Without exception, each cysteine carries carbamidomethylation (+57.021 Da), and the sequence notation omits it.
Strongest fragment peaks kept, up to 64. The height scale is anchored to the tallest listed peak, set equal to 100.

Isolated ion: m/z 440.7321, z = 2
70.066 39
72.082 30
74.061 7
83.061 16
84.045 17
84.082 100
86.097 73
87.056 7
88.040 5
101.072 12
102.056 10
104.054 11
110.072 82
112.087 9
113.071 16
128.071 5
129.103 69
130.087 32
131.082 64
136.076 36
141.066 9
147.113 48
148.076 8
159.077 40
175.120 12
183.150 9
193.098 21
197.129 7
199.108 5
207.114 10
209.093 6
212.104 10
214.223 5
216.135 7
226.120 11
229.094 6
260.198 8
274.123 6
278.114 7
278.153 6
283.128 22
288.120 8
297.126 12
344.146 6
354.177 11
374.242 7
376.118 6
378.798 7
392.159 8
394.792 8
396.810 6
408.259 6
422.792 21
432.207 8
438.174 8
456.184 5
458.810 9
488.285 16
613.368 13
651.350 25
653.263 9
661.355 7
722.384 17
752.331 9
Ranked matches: {"ASAYNNLK": "99%"}
PTMs: none | Molecular formula: C38H61N11O13 | Theoretical neutral mass: 879.4450 Da | Matched intensity: 50% | Protein match: V-type proton ATPase subunit C 1 (ATP6V1C1, P21283) | Location: 140-147 | Organism: Homo sapiens | Neutral mass: 879.450 Da | Order not fixed by the main ion series: A1-S2
Peak assignments:
70.066 39 unassigned
72.082 30 unassigned
74.061 7 unassigned
83.061 16 unassigned
84.045 17 unassigned
84.082 100 K-17 immonium
86.097 73 L/I immonium
87.056 7 N immonium
88.040 5 unassigned
101.072 12 unassigned
102.056 10 unassigned
104.054 11 unassigned
110.072 82 unassigned
112.087 9 unassigned
113.071 16 unassigned
128.071 5 unassigned
129.103 69 y(1)-18
130.087 32 y(1)-17
131.082 64 a(2)
136.076 36 Y immonium
141.066 9 b(2)-18
147.113 48 y(1)
148.076 8 unassigned
159.077 40 b(2)
175.120 12 unassigned
183.150 9 unassigned
193.098 21 unassigned
197.129 7 unassigned
199.108 5 unassigned
207.114 10 unassigned
209.093 6 unassigned
212.104 10 b(3)-18
214.223 5 unassigned
216.135 7 unassigned
226.120 11 unassigned
229.094 6 unassigned
260.198 8 y(2)
274.123 6 unassigned
278.114 7 unassigned
278.153 6 unassigned
283.128 22 unassigned
288.120 8 unassigned
297.126 12 unassigned
344.146 6 unassigned
354.177 11 unassigned
374.242 7 y(3)
376.118 6 unassigned
378.798 7 unassigned
392.159 8 YNN internal
394.792 8 unassigned
396.810 6 unassigned
408.259 6 unassigned
422.792 21 unassigned
432.207 8 unassigned
438.174 8 unassigned
456.184 5 unassigned
458.810 9 unassigned
488.285 16 y(4)
613.368 13 unassigned
651.350 25 y(5)
653.263 9 unassigned
661.355 7 unassigned
722.384 17 y(6)
752.331 9 unassigned

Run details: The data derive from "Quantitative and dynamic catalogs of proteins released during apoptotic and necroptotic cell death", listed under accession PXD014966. The origin of the sample is Homo sapiens. Sample details: time: 3 h; method: label-free. Protein cleavage by trypsin. Fragmentation type: HCD.